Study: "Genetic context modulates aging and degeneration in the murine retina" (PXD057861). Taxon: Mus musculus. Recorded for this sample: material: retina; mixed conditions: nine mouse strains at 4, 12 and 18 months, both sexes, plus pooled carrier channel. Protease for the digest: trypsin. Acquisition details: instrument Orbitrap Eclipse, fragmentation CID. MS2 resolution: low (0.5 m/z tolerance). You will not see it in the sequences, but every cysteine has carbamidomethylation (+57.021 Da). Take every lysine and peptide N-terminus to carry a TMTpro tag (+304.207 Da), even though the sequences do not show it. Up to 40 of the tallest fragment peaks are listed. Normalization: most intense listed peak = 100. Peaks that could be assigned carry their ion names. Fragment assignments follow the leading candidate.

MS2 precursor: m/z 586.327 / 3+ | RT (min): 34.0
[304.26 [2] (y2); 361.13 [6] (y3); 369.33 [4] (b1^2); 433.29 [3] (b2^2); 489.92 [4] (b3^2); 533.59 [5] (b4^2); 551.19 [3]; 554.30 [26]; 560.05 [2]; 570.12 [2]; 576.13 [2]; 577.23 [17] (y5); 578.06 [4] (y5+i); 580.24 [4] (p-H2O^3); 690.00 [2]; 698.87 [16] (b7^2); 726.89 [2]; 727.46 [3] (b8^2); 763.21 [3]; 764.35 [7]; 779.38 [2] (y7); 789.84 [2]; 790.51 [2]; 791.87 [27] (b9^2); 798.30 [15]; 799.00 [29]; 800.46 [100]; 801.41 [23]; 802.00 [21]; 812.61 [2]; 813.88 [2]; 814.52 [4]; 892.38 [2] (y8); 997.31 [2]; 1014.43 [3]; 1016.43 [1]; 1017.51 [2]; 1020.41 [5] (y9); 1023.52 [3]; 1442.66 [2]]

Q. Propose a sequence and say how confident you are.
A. KQLSDSEGER
Est. probability: 0.99
Alternative assignments: none found